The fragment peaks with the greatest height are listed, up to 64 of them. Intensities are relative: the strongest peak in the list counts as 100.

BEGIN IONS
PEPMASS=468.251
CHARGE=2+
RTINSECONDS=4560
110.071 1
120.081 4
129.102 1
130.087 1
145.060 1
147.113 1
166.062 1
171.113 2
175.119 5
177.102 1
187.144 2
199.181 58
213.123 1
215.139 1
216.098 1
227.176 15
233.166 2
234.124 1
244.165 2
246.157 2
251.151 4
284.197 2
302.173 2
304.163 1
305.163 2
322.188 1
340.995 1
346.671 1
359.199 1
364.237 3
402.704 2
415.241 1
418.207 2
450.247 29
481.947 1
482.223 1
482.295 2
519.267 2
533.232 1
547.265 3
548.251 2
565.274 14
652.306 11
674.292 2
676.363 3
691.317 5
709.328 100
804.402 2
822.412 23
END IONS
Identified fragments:
F immonium 120.081
int(GS) 145.060
int(LG) 171.113
y1 175.119
a2 199.181
b2 227.176
b3 284.197
y2-NH3 305.163
y2 322.188
y8-H2O(2+) 402.704
y4 450.247
y5-NH3 548.251
y5 565.274
y6 652.306
y7-H2O 691.317
y7 709.328
y8-H2O 804.402
y8 822.412
Peptide: ILGSN(deam)GAFR 99%
Mods: deamidation on N5 | Explained intensity: 84% | Bonds covered: 7 of 8 | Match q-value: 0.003 | Measured neutral mass: 934.487 Da | Order taken from the database: G6-A7

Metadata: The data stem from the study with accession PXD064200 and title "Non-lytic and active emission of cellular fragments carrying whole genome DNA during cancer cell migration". The sample originates from Mus musculus. The digest was prepared with trypsin. Measurements were performed with Orbitrap Fusion as the instrument.